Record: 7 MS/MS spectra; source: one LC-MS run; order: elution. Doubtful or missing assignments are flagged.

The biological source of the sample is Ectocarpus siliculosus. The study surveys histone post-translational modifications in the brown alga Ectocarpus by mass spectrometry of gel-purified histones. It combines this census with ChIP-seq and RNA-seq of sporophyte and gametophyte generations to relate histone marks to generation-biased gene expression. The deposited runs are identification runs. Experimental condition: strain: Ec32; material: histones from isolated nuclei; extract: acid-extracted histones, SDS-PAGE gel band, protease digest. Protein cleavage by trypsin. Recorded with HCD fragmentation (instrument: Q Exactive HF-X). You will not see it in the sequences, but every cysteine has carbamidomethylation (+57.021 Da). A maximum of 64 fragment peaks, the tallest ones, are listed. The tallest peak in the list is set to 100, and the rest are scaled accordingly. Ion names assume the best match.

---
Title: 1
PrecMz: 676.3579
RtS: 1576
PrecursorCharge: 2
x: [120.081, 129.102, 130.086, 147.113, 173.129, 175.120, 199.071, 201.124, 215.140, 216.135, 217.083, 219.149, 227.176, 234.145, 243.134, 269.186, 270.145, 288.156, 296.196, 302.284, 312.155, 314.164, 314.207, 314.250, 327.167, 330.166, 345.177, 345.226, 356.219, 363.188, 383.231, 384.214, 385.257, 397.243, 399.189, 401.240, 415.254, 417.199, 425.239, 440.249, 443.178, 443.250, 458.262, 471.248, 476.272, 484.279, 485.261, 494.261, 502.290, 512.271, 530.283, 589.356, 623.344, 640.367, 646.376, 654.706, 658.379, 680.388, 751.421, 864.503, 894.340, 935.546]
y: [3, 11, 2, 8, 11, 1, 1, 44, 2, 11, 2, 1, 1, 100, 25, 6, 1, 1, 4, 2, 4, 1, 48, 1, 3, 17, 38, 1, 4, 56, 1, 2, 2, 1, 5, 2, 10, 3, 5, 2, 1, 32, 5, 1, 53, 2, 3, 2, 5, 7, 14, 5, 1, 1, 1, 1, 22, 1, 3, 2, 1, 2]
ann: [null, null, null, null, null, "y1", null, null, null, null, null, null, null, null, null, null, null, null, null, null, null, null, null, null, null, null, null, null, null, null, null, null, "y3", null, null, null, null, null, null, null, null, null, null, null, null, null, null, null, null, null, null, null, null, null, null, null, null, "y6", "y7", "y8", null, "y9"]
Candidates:
1. SSGGQALAASHPIR 90%

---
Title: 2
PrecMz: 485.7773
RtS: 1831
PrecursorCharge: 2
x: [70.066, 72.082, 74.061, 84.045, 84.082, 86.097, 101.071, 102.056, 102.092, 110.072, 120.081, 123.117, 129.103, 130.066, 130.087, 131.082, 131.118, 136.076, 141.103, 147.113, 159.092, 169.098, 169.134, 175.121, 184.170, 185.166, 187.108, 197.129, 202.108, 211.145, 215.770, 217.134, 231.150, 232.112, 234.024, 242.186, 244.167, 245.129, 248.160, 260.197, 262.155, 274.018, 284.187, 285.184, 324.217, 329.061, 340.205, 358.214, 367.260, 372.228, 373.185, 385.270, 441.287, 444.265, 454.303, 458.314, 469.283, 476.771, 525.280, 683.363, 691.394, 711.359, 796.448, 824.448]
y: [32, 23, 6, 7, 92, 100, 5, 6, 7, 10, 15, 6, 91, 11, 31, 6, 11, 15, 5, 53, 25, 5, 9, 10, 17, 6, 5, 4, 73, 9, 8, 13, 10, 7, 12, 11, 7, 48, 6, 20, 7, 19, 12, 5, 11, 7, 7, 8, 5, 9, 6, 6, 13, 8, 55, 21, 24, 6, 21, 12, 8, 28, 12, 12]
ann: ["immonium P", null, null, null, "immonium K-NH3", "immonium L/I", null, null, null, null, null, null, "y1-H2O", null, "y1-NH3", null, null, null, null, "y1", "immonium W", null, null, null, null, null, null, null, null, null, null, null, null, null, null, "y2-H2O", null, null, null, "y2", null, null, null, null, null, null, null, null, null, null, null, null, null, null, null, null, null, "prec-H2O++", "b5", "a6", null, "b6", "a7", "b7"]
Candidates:
1. RSPPSWLK 85%
2. another sequence or form 15%

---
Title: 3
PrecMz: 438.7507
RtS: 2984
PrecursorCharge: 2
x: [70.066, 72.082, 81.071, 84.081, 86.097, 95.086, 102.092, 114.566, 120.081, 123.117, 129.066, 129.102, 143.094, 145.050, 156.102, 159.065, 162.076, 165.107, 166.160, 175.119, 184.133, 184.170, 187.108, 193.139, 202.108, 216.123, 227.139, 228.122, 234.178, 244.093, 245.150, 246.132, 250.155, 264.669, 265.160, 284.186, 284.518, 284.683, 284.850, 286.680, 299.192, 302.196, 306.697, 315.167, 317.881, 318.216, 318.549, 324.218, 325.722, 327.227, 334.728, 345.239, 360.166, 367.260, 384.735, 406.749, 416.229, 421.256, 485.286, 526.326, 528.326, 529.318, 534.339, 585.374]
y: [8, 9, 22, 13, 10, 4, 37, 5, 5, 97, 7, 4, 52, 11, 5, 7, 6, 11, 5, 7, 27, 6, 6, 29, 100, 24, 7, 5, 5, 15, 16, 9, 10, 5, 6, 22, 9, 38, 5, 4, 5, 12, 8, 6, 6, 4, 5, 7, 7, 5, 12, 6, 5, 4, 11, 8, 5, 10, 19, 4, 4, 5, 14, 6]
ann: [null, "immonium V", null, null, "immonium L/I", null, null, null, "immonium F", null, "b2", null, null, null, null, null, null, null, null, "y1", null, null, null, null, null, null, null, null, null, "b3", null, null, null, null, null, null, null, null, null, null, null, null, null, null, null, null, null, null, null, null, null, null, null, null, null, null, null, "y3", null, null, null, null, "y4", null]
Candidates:
1. AGDVIVFR 90%

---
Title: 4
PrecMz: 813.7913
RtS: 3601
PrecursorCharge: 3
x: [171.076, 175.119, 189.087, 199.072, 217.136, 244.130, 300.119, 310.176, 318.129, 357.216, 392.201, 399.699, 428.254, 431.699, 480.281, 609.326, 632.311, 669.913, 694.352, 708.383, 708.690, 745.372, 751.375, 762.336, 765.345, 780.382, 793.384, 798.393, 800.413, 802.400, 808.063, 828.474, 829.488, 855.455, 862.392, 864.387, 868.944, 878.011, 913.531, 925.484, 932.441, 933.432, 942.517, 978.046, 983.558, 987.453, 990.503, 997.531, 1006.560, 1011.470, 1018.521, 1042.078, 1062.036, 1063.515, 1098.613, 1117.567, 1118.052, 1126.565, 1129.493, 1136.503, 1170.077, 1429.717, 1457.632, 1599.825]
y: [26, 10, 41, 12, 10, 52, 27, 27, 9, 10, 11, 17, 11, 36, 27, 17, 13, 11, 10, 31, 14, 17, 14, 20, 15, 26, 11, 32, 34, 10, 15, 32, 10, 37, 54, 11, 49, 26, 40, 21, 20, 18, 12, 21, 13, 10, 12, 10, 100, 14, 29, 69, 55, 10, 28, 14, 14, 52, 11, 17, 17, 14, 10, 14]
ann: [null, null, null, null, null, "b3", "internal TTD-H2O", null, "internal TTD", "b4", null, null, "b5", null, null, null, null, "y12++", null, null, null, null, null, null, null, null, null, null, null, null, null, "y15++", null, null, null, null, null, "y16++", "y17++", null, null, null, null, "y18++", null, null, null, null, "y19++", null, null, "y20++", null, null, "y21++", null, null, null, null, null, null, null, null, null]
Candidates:
1. SGVLAGEAVTTDLIAGESRPIVRK 90%

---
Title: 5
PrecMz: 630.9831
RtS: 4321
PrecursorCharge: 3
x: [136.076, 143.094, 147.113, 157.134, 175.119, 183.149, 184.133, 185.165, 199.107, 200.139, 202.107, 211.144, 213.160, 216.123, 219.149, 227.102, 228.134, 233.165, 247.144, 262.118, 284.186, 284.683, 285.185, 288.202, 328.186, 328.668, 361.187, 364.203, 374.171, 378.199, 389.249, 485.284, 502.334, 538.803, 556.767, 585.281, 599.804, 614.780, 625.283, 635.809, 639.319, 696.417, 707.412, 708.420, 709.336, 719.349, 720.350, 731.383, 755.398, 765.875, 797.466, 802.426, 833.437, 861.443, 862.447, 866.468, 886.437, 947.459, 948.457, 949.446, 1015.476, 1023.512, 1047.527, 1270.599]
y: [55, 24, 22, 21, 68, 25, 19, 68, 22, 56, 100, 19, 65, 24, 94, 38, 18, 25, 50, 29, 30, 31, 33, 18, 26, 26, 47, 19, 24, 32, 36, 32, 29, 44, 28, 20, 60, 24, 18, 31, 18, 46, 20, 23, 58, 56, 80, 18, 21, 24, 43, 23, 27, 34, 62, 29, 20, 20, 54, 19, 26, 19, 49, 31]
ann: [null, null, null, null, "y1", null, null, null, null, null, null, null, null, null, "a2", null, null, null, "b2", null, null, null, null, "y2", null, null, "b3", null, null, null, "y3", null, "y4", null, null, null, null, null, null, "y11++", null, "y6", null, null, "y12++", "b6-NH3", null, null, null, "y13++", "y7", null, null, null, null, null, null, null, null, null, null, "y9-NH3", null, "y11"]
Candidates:
1. VFNLFDDDQTGHITLR 99%

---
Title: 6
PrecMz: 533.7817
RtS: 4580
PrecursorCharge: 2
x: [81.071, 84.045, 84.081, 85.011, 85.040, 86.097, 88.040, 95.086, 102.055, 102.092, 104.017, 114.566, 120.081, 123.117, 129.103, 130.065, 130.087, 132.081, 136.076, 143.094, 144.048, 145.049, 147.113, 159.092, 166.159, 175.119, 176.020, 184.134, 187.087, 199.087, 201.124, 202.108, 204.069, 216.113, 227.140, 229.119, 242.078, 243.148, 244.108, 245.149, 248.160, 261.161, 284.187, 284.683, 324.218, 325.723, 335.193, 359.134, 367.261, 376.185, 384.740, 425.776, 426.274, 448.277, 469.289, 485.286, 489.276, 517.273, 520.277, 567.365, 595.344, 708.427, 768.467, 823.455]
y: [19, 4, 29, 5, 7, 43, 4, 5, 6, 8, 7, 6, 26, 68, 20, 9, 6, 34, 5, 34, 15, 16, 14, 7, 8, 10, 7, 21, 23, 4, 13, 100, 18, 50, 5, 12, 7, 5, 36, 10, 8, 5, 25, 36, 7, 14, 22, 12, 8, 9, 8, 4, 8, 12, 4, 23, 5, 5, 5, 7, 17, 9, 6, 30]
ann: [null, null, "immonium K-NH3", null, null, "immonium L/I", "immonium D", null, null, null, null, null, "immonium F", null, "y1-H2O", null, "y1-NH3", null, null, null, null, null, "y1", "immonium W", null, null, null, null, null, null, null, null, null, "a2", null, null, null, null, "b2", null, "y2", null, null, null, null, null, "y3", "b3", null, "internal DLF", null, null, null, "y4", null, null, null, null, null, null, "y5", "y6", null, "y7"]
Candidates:
1. GWDLFLSTK 99%

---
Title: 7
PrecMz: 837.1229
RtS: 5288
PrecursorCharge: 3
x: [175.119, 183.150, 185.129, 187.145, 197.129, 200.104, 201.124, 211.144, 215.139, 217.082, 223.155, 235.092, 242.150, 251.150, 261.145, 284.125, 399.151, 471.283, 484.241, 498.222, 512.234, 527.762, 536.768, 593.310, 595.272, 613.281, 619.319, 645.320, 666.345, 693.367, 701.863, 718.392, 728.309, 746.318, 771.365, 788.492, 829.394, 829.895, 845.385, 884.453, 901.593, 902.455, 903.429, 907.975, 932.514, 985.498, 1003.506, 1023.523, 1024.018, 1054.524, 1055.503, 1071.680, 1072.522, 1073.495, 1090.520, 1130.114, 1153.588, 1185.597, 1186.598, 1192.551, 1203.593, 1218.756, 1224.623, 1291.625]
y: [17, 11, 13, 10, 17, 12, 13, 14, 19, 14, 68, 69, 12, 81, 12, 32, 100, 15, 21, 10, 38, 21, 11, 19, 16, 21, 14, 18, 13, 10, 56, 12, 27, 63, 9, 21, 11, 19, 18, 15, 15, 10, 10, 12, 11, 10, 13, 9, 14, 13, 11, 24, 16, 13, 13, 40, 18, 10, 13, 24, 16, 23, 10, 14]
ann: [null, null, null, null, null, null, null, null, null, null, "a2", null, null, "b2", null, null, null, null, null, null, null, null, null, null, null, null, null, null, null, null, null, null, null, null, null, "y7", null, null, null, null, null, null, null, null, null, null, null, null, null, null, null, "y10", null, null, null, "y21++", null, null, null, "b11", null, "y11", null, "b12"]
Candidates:
1. HLPVIDDDTGEVFGLISVKDLVK 60%
2. another sequence or form 40%